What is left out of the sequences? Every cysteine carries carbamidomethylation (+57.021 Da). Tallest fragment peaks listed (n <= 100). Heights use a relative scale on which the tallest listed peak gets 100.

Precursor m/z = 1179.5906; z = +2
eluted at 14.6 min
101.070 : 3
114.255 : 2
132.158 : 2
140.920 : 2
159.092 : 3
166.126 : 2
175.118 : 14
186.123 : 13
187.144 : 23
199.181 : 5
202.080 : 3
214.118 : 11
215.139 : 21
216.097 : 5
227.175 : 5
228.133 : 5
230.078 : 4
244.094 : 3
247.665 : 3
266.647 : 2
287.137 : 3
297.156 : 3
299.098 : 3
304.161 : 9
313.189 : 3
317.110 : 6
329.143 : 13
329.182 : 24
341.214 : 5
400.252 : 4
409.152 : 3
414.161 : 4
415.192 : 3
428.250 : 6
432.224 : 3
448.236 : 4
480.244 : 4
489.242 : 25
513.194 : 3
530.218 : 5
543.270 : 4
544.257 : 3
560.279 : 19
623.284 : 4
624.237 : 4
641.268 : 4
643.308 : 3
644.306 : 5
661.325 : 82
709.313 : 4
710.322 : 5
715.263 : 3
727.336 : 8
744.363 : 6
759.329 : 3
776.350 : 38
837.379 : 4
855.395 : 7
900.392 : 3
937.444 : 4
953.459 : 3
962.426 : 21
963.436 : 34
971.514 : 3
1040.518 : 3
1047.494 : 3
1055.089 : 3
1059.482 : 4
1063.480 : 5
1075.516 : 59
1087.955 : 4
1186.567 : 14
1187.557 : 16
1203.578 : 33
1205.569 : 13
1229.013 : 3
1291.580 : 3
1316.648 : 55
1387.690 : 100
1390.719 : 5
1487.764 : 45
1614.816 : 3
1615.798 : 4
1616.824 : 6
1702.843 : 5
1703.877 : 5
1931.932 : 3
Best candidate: TLNVDNSQVALQLWDTAGQER [0.99]
Mods: none; Molecular formula: C100H160N30O36; Intensity explained: 70%; Bonds covered: 17 of 20; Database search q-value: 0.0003; Neutral mass: 2357.167 Da; Residues the ladder does not order: T1-L2, N6-S7, Q8-V9
Matched peaks: 175.118 y1, 304.161 y2, 432.224 y3, 489.242 y4, 560.279 y5, 661.325 y6, 776.350 y7, 962.426 y8, 1075.516 y9, 1203.578 y10, 1316.648 y11, 1387.690 y12, 1614.816 y14, 215.139 b2, 329.182 b3, 428.250 b4, 543.270 b5, 744.363 b7, 287.137 y2-NH3, 415.192 y3-NH3, 643.308 y6-H2O, 644.306 y6-NH3, 759.329 y7-NH3, 727.336 b7-NH3, 855.395 b8-NH3, 953.459 b9-H2O, 187.144 a2, 400.252 a4, 186.123 int NV-CO, 202.080 int NS, 214.118 int NV, 216.097 int SQ, 228.133 int LN, 230.078 int DN, 299.098 int DNS-H2O, 313.189 int ALQ, 317.110 int DNS, 329.143 int NVD, 101.070 immonium Q, 159.092 immonium W

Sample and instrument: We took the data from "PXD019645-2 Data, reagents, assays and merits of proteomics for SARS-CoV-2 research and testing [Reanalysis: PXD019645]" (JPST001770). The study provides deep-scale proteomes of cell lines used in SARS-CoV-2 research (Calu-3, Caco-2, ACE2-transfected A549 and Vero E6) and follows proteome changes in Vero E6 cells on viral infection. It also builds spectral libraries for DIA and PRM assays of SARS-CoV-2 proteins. The peptides result from digestion with trypsin. The mass spectrometer used for acquisition was Orbitrap Fusion Lumos.